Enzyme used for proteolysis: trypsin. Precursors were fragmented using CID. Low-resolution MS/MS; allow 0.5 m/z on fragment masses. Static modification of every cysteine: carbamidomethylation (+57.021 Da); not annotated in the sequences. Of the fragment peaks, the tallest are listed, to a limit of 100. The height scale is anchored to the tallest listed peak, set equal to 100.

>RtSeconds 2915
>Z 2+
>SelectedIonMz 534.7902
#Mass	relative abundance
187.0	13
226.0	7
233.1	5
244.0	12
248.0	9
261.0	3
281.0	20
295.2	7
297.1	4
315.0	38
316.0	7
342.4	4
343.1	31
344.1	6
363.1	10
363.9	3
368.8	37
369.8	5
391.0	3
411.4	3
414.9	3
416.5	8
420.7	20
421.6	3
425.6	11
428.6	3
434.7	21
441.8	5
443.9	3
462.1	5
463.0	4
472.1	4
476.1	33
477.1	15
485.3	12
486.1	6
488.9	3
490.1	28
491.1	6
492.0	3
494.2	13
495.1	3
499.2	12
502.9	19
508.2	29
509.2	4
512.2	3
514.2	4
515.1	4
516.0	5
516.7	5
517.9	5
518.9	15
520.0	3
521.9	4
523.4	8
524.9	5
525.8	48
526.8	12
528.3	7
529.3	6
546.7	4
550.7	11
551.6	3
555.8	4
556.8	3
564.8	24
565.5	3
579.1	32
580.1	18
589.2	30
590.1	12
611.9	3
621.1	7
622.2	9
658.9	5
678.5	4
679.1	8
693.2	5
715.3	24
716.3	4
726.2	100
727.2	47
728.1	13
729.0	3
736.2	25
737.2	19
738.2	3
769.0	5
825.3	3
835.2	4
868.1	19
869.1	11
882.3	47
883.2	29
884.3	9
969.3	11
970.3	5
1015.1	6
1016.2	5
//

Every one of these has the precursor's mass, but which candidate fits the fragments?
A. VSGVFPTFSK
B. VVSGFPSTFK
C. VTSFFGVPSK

A (VSGVFPTFSK).

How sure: very high
What each peak is: 579.1 (y(5)) | 726.2 (y(6)) | 825.3 (y(7)) | 882.3 (y(8)) | 969.3 (y(9)) | 485.3 (y(9)++) | 187.0 (b(2)) | 244.0 (b(3)) | 343.1 (b(4)) | 490.1 (b(5)) | 476.1 (y(9)-H2O++) | 226.0 (b(3)-H2O) | 472.1 (b(5)-H2O) | 315.0 (a(4)) | 525.8 (prec-H2O++) | 491.1 (b(5) 13C) | 727.2 (y(6) 13C) | 883.2 (y(8) 13C) | 970.3 (y(9) 13C)